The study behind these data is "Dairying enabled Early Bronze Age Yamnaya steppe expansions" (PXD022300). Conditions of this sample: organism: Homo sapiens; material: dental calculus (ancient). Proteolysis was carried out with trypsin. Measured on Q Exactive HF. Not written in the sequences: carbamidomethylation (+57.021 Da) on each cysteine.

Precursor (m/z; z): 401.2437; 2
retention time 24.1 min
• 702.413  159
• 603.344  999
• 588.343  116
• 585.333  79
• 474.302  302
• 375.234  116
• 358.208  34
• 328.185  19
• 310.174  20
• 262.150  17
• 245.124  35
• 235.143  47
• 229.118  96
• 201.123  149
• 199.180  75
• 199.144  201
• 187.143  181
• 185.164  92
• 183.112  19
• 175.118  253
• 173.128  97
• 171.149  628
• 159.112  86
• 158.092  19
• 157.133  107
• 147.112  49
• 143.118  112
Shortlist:
* VVQ(+0.98)VLSR, 99%
Molecular formula: C35H64N10O11
Precursor mass error: -3.4 ppm
Share of listed intensity explained: 79%
Cleavages seen: 6 of 6
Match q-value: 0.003
Measured neutral mass: 800.473 Da
Peak identities: 603.344 y5 | 171.149 a2 | 474.302 y4 | 175.118 y1 | 199.144 b2 | 702.413 y6 | 201.123 LS internal | 375.234 y3 | 173.128 LS-CO internal | 229.118 VQ(+0.98) internal | 585.333 y5-H2O | 245.124 y2-NH3 | 358.208 y3-NH3 | 310.174 b3-H2O | 158.092 y1-NH3 | 328.185 b3 | 183.112 LS-H2O internal | 262.150 y2